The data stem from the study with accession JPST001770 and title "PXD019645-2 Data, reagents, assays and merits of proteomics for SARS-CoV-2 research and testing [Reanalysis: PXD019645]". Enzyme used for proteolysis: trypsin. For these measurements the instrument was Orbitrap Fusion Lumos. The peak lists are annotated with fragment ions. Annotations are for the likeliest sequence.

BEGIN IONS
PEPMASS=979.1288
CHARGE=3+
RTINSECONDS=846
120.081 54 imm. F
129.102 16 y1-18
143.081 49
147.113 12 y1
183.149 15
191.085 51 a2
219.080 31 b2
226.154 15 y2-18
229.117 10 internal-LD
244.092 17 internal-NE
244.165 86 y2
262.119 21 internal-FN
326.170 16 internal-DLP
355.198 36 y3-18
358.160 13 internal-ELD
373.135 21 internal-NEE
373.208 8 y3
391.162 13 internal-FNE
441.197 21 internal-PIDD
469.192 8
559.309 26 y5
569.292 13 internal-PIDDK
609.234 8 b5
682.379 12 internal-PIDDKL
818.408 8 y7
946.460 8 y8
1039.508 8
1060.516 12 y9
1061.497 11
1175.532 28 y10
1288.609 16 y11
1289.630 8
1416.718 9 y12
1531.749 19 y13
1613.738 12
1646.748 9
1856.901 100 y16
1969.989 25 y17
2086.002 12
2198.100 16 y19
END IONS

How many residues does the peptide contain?
Residue count: 25.

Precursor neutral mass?
2934.365 Da. Working: subtract the proton mass 1.00728 from the m/z, then multiply by 3.

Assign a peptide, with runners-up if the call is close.
SMFNEELDLPIDDKLDNQC(+57.02)VSVEPK
Posterior probability: 0.99

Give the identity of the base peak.
The ion y16 accounts for m/z 1856.901: the last 16 residues (PIDDKLDNQCVSVEPK), charge 1+.

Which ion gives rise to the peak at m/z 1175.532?
The peak at m/z 1175.532 is assigned to y10, which represents the last 10 residues (DNQCVSVEPK), charge 1+.

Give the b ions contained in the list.
b2 and b5.